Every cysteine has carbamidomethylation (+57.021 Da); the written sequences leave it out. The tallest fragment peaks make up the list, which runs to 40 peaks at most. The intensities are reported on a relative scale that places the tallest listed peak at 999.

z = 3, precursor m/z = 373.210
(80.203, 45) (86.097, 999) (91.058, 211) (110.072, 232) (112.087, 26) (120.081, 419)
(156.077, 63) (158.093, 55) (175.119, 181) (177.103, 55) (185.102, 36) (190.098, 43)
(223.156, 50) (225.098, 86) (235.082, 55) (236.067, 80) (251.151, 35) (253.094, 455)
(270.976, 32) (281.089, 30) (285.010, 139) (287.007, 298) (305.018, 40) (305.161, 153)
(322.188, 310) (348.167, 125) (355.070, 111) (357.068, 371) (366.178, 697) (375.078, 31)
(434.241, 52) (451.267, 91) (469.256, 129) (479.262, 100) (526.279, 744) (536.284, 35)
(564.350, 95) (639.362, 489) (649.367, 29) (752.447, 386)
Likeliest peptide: LDHILGFFR
Confidence: 99%
Elemental formula: C54H80N14O12 | Bond coverage: 6 of 8 | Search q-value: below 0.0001 | Precursor neutral mass: 1116.608 Da
Ions assigned:
(80.203, 45)[?] (86.097, 999)[L/I immonium] (91.058, 211)[?] (110.072, 232)[H immonium] (112.087, 26)[R-NH3 immonium] (120.081, 419)[F immonium]
(156.077, 63)[?] (158.093, 55)[y1-NH3] (175.119, 181)[y1] (177.103, 55)[?] (185.102, 36)[?] (190.098, 43)[?]
(223.156, 50)[internal-HI-CO] (225.098, 86)[internal-DH-CO] (235.082, 55)[?] (236.067, 80)[?] (251.151, 35)[internal-HI] (253.094, 455)[internal-DH]
(270.976, 32)[?] (281.089, 30)[?] (285.010, 139)[?] (287.007, 298)[?] (305.018, 40)[?] (305.161, 153)[y2-NH3]
(322.188, 310)[y2] (348.167, 125)[b3-H2O] (355.070, 111)[?] (357.068, 371)[?] (366.178, 697)[b3] (375.078, 31)[?]
(434.241, 52)[?] (451.267, 91)[a4] (469.256, 129)[y3] (479.262, 100)[b4] (526.279, 744)[y4] (536.284, 35)[?]
(564.350, 95)[?] (639.362, 489)[y5] (649.367, 29)[b6] (752.447, 386)[y6]

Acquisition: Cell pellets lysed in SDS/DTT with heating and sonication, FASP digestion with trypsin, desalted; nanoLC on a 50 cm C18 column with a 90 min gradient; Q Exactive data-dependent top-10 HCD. Conditions of this sample: organism: Treponema phagedenis; material: cell pellet. Peptides were produced with trypsin as the protease. Note that the instrument was Q Exactive.